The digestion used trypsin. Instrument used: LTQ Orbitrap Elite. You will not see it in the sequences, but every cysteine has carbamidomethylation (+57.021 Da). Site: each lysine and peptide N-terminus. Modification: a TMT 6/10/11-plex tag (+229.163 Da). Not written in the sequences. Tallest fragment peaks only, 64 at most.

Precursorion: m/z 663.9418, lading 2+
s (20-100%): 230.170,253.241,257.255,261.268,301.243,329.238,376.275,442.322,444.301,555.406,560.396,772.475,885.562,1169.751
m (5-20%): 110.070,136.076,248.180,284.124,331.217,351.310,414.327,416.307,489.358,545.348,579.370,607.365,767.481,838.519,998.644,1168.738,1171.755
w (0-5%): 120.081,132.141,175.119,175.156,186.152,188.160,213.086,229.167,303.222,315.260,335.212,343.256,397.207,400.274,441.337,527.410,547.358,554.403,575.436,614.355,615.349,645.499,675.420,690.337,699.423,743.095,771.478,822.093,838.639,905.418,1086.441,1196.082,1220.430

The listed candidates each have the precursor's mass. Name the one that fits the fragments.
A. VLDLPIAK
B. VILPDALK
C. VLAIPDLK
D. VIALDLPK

B - VILPDALK. b and y ions matched in the spectrum: 7 for A, 12 for B, 7 for C and 5 for D.

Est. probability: 0.99
Peak annotations: y(1) (376.275); y(2) (489.358); y(3) (560.396); y(4) (675.420); y(5) (772.475); y(6) (885.562); y(7) (998.644); b(1) (329.238); b(2) (442.322); b(3) (555.406); b(5) (767.481); b(6) (838.519); a(1) (301.243); a(2) (414.327); a(3) (527.410); int. PD (213.086); int. PDA (284.124); int. LPDA (397.207); cleaved tag (230.170)